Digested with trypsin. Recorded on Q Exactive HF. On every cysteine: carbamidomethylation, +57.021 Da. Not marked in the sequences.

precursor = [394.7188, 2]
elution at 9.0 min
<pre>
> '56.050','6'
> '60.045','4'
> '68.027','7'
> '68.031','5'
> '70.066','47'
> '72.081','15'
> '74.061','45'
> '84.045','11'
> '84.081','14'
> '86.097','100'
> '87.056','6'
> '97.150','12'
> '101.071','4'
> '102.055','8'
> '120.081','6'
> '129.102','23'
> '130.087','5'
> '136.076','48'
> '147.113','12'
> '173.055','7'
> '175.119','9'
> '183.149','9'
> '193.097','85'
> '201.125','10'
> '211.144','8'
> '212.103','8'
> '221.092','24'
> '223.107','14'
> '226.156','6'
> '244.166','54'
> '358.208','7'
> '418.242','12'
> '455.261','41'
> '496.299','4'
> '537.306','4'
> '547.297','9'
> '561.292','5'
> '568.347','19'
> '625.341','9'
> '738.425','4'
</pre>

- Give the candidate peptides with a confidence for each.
  GYLPNPK - 0.99

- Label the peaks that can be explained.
    147.113 y1
  244.166 y2
  358.208 y3
  455.261 y4
  568.347 y5
  221.092 b2
  129.102 y1-H2O
  130.087 y1-NH3
  226.156 y2-H2O
  193.097 a2
  183.149 int. LP-CO
  211.144 int. LP
  212.103 int. PN
  70.066 imm P
  84.081 imm K-NH3
  86.097 imm L/I
  87.056 imm N
  136.076 imm Y

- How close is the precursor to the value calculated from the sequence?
  Expected m/z 394.7187; deviation +0.3 ppm.

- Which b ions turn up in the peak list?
  b2.